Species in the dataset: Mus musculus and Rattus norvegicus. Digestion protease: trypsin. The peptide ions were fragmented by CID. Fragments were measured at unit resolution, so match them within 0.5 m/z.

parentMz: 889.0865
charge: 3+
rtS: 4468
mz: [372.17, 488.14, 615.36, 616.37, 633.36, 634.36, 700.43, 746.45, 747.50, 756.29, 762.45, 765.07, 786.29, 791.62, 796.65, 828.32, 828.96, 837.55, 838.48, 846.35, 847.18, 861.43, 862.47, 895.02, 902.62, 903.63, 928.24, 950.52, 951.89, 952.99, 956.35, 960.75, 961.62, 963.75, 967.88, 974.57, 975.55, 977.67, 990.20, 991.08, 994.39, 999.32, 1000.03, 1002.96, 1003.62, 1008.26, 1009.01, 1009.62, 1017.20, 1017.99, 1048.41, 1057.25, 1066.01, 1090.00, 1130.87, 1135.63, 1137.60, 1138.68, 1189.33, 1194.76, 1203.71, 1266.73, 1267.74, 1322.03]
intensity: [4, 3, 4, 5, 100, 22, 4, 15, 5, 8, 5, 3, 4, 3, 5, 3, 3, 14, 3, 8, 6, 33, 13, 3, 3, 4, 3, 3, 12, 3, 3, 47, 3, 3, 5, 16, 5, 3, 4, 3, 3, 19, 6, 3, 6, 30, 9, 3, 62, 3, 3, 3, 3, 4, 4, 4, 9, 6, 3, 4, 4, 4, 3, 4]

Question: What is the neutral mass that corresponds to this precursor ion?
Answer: The m/z less the proton mass (1.00728), all multiplied by 3, is 2664.238 Da.

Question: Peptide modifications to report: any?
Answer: No reportable modification.

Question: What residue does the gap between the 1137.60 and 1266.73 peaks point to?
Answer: The peaks are 129.13 apart, matching glutamate (E) with residue mass 129.04.

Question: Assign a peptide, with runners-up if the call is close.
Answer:
* VHYAYQTNASTYEYIDIPFQNK	very strong

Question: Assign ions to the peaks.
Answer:
633.36,y5
1017.20,b17²⁺
960.75,b16²⁺
861.43,y7
974.57,y8
746.45,y6
837.55,b14-H2O²⁺
862.47,y7 13C
1137.60,y9
846.35,b14²⁺
1138.68,y9 13C
762.45,b6
747.50,y6 13C
975.55,y8 13C
1135.63,b10
1266.73,y10
700.43,b12²⁺
615.36,y5-H2O
1267.74,y10 13C

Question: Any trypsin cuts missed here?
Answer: None present.

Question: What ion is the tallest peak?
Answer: The signal at m/z 633.36 corresponds to y5, namely the last 5 residues (PFQNK), charge 1+.

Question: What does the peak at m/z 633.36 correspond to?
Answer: m/z 633.36 = y5; the last 5 residues (PFQNK), charge 1+.

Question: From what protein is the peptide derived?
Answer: Noelin (Olfm1, O88998, Mus musculus), residues 424 to 445 (other genes whose proteins hold it: 1).